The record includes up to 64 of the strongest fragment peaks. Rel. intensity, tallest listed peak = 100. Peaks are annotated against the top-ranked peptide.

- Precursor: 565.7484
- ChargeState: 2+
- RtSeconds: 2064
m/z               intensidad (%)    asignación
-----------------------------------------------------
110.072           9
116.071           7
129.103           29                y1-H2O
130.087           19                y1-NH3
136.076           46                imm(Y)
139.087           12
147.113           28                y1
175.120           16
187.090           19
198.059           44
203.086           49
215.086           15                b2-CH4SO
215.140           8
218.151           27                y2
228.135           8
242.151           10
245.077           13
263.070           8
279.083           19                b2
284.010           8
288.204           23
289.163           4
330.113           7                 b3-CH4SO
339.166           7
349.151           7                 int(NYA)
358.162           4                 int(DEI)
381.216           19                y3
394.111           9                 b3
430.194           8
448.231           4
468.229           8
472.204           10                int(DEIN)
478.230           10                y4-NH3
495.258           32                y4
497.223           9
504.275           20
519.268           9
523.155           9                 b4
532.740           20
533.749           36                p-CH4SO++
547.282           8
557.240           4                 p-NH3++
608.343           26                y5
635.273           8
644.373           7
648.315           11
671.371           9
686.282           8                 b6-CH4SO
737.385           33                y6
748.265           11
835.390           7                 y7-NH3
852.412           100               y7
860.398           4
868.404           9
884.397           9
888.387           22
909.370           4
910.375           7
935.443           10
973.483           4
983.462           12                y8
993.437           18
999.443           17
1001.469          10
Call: M[Oxidation]MDEINYAK - 60%; MM[Oxidation]DEINYAK - 40%
Same sequence; the site is what is uncertain.
From protein: Stromal interaction molecule 2 (STIM2, Q9P246) | Species: Homo sapiens | Observed mass: 1129.482 Da

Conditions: Biological source: Homo sapiens. Proteins were cut into peptides with trypsin. Precursor fragmentation: HCD.